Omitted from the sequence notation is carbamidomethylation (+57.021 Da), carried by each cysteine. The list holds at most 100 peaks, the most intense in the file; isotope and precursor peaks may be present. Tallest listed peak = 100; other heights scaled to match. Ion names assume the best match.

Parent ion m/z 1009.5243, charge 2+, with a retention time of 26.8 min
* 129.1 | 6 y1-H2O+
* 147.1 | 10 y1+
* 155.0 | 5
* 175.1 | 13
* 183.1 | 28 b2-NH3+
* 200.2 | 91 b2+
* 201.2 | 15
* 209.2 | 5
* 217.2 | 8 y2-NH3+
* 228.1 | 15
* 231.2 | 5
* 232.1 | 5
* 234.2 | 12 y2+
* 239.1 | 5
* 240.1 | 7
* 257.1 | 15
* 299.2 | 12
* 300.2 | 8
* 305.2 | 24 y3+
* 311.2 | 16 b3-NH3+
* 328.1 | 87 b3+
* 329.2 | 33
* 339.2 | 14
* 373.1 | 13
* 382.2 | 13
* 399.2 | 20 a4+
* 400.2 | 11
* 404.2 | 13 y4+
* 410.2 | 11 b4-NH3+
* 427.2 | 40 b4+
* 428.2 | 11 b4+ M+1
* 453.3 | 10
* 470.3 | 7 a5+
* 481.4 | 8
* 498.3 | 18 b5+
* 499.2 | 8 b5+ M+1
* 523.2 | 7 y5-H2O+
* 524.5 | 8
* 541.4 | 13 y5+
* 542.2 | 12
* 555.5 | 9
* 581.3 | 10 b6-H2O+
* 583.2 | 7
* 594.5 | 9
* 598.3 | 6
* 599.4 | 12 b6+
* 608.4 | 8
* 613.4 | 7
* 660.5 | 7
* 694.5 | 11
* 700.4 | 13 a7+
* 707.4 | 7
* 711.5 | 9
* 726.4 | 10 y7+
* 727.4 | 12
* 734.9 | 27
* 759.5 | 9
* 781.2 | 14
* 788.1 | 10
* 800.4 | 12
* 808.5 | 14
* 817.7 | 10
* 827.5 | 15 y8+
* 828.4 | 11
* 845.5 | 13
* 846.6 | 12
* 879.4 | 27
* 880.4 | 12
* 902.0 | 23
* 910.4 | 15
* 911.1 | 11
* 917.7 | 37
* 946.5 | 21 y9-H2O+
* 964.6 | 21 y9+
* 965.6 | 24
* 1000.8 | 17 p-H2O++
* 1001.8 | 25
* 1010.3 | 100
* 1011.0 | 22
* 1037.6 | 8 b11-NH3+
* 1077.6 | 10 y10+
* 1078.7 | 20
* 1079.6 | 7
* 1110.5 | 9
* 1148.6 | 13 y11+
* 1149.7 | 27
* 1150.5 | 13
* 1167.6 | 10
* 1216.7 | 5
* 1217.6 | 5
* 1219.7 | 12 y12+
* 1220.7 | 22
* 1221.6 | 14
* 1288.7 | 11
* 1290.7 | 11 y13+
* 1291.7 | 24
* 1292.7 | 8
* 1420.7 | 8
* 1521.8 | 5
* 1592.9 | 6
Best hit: AQQVATEAAALHTNAHVASK
Estimated confidence: very strong, 99%
PTMs: none; Molecular formula: C85H140N28O29; Explained intensity: 39%; Cleavages seen: 17 of 19; Measured neutral mass: 2017.034 Da; Stretches of unproven order: A1-Q2, N14-A15

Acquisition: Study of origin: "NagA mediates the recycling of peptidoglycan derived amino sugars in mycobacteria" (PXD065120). Derived from Mycolicibacterium smegmatis. Sample details: material: whole cells; medium: Middlebrook 7H9; time: mid-exponential phase (OD600 0.8); genotype: nagA deletion mutant. Cleavage enzyme: trypsin. The data come from Orbitrap Fusion. Expect fragment mass errors of up to 0.5 m/z.